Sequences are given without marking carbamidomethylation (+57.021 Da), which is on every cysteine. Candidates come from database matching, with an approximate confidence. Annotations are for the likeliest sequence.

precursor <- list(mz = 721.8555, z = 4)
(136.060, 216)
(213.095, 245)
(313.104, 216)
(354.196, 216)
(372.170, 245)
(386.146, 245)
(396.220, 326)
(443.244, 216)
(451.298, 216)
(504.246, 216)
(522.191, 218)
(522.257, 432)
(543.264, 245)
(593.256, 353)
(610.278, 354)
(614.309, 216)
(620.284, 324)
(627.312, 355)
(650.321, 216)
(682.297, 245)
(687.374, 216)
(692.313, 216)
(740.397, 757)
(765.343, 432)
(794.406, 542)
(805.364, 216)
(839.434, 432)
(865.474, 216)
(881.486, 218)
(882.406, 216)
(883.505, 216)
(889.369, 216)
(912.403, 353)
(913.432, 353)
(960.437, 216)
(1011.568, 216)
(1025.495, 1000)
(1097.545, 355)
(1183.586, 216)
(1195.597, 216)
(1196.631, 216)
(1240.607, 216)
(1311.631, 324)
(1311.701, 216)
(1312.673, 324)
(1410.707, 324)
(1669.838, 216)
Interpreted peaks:
ion	m/z
y(4)-H2O	504.25
y(4)	522.26
b(6)-NH3	610.28
b(6)	627.31
y(5)	650.32
b(7)	740.40
y(6)	765.34
b(8)-NH3	794.41
y(7)	912.40
y(8)	1025.50
y(10)	1183.59
y(11)	1240.61
y(12)	1311.63
y(13)	1410.71
Candidates:
#1 VNNIGEIAAAGADMFVAGSAIFDQPDYK 90%
Monoisotopic mass: 2883.3749 Da
Cleavages seen: 11 of 27
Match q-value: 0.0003
From protein: Ribulose-phosphate 3-epimerase (rpe, P0AG09)
Residues: 182-209
Taxon: Escherichia coli
Stretches of unproven order: V1-E6, A8-F15, S19-A20, P25-K28

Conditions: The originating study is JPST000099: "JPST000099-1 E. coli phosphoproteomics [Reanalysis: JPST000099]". The sample was taken from Escherichia coli. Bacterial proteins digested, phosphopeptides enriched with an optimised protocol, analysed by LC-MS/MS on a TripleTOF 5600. Recorded for this sample: extract: phosphopeptide enrichment. Proteins were digested with trypsin. These spectra were measured on TripleTOF 5600.